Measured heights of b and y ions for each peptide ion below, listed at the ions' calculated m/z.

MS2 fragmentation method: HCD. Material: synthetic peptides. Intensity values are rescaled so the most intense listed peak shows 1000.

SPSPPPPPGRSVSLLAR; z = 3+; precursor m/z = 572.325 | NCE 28
mz:175.1190 | int:12 | ion:y1
mz:185.0921 | int:233 | ion:b2
mz:272.1241 | int:93 | ion:b3
mz:369.1768 | int:47 | ion:b4
mz:576.8460 | int:81 | ion:y11(2+)
mz:625.3724 | int:558 | ion:y12(2+)
mz:673.8988 | int:1000 | ion:y13(2+)
mz:722.4252 | int:628 | ion:y14(2+)
mz:765.9412 | int:488 | ion:y15(2+)

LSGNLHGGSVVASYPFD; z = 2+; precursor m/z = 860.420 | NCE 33
mz:134.0448 | int:50 | ion:y1
mz:201.1234 | int:40 | ion:b2
mz:281.1132 | int:320 | ion:y2
mz:378.1660 | int:1000 | ion:y3
mz:541.2293 | int:80 | ion:y4
mz:622.3307 | int:140 | ion:b6
mz:679.3522 | int:60 | ion:b7
mz:736.3737 | int:70 | ion:b8
mz:823.4057 | int:110 | ion:b9
mz:922.4741 | int:140 | ion:b10
mz:1021.5425 | int:190 | ion:b11
mz:1092.5796 | int:120 | ion:b12
mz:1179.6117 | int:70 | ion:b13
mz:1342.6750 | int:110 | ion:b14

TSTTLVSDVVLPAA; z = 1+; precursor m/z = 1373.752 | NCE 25
mz:371.2289 | int:178 | ion:y4
mz:504.2664 | int:315 | ion:b5
mz:603.3348 | int:671 | ion:b6
mz:805.3938 | int:685 | ion:b8
mz:904.4622 | int:932 | ion:b9
mz:1003.5306 | int:1000 | ion:b10
mz:1116.6146 | int:178 | ion:b11

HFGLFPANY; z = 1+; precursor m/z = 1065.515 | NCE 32
mz:182.0812 | int:20 | ion:y1
mz:285.1346 | int:990 | ion:b2
mz:296.1241 | int:180 | ion:y2
mz:342.1561 | int:500 | ion:b3
mz:367.1612 | int:40 | ion:y3
mz:455.2401 | int:1000 | ion:b4
mz:464.2140 | int:540 | ion:y4
mz:602.3085 | int:790 | ion:b5
mz:611.2824 | int:200 | ion:y5
mz:699.3613 | int:40 | ion:b6
mz:770.3984 | int:70 | ion:b7
mz:884.4413 | int:60 | ion:b8
mz:928.4564 | int:10 | ion:y8

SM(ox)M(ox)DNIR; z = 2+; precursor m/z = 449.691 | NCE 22
mz:175.1190 | int:120 | ion:y1
mz:235.0747 | int:350 | ion:b2
mz:288.2030 | int:60 | ion:y2
mz:332.6578 | int:50 | ion:y5(2+)
mz:382.1101 | int:50 | ion:b3
mz:402.2459 | int:80 | ion:y3
mz:406.1755 | int:340 | ion:y6(2+)
mz:497.1371 | int:30 | ion:b4
mz:517.2729 | int:230 | ion:y4
mz:611.1800 | int:30 | ion:b5
mz:664.3083 | int:1000 | ion:y5
mz:724.2640 | int:40 | ion:b6
mz:811.3437 | int:10 | ion:y6